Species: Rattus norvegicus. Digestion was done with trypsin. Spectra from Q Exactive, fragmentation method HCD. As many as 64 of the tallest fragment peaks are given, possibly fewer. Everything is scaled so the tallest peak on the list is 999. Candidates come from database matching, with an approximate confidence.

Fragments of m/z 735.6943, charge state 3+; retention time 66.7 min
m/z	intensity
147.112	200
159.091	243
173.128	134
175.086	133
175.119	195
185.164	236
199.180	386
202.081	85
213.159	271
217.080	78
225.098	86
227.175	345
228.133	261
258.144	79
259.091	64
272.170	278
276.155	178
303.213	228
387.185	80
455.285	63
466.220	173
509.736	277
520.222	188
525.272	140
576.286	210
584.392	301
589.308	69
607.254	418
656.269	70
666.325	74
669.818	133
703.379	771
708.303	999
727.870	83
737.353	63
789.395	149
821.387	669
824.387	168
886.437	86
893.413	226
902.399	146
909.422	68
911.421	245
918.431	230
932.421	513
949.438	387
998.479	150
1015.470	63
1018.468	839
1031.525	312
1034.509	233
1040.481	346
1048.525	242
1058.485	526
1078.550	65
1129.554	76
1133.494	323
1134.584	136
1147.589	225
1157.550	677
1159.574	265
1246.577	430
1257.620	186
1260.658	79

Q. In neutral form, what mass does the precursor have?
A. Taking the proton mass 1.00728 off the m/z and then multiplying by 3 gives 2204.061 Da.

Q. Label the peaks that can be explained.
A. y1 +K at 147.112, y2 +E at 276.155, y4 +DE at 520.222, y5 +S at 607.254, y6 +T at 708.303, y7 +I at 821.387, y8 +Q at 949.438, y9 +V at 1048.525, y10 +V at 1147.589, b7 at 737.353, b8 +S at 824.387, b9 +S at 911.421, b10 +F at 1058.485, b11 +V at 1157.550, y2-H2O at 258.144, y3-H2O at 387.185, y8-NH3 at 932.421, y8-H2O(2+) at 466.220, b9-H2O at 893.413, b10-H2O at 1040.481, a11 at 1129.554, internal ES at 217.080, internal HS at 225.098, internal VQ at 228.133, internal EE at 259.091

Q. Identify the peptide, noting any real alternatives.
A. AAIESQHSSFVVQITSDEEK
Probability: 0.99

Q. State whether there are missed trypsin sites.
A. Zero missed sites.